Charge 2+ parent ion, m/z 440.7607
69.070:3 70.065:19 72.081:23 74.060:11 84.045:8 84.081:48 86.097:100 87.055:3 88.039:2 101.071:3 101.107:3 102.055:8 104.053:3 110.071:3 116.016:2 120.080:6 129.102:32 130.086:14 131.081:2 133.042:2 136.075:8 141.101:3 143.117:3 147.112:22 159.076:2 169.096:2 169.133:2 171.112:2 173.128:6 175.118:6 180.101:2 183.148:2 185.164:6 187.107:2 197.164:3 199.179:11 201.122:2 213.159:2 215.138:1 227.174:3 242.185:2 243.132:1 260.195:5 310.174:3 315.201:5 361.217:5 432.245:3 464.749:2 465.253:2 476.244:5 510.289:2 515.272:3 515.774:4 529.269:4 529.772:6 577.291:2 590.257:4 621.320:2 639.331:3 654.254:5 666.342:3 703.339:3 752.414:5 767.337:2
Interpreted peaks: {"147.112": "y1 +K", "260.195": "y2 +L", "510.289": "y4 +SY", "639.331": "y5 +E", "752.414": "y6 +L", "242.185": "b2 +KL", "621.320": "b5 +ESY", "129.102": "y1-H2O", "130.086": "y1-NH3", "101.107": "a1", "432.245": "precursor-NH3²⁺", "84.045": "imm(E-H2O)", "84.081": "imm(K-NH3)", "86.097": "imm(L/I)", "102.055": "imm(E)", "136.075": "imm(Y)"}
Best match: KLESYLK
Match confidence: 98%
Other candidates: none found
Calculated monoisotopic mass: 879.5066 Da
Bonds covered: 5 of 6
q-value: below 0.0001
Order not fixed by the main ion series: S4-Y5

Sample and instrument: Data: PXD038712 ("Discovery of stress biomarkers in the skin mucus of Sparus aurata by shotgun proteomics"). Organism of origin: Sparus aurata. Sample details: material: skin mucus; treatment: hypoxia. Digestion of the proteins employed trypsin. The experiment used Q Exactive as its mass spectrometer.